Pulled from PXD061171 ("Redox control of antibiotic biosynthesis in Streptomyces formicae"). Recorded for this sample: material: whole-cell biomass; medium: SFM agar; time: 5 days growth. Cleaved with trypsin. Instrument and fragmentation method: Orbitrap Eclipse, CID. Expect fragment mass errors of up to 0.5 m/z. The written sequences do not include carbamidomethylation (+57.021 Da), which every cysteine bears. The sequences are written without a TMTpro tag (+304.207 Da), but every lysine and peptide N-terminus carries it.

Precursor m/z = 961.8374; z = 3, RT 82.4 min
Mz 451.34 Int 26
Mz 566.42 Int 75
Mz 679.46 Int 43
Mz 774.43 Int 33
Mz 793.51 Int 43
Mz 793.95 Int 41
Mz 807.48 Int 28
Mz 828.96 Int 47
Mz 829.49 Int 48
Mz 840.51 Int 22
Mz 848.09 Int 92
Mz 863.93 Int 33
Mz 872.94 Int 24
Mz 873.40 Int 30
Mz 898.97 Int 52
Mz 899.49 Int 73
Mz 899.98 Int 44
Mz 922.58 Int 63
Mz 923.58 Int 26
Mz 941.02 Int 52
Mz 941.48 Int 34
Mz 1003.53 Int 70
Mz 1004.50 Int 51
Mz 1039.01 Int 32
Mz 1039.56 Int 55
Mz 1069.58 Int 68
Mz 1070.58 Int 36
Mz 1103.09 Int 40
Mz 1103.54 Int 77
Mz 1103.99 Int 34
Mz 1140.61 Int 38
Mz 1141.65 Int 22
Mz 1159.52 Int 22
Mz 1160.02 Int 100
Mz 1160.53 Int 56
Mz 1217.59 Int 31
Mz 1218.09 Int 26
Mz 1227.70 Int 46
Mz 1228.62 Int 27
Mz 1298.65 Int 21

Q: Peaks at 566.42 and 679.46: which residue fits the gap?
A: The observed gap, 113.04, agrees with the residue mass of leucine or isoleucine (L/I), 113.08.

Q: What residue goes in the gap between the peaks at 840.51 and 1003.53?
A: Gap 163.02: tyrosine (Y), residue mass 163.06.

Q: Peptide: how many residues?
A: 20 residues in total.

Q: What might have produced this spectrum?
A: VLHDAYPELNEASAFDQIDK
Estimated probability: 99%

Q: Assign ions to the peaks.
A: 1160.02 = b18(2+), 1103.54 = b17(2+), 566.42 = y2, 1003.53 = b6, 1069.58 = y6, 922.58 = y5, 941.02 = y14(2+), 1004.50 = b6 iso1, 828.96 = b12(2+), 1227.70 = y8, 793.51 = b11(2+), 679.46 = y3, 1140.61 = y7, 1070.58 = y6 iso1, 1039.01 = b16(2+), 1217.59 = b19(2+), 807.48 = y4, 1228.62 = y8 iso1, 923.58 = y5 iso1, 451.34 = y1, 872.94 = b13(2+), 840.51 = b5, 1141.65 = y7 iso1, 1298.65 = y9

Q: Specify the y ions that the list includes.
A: y1, y2, y3, y4, y5, y6, y7, y8, y9 and y14.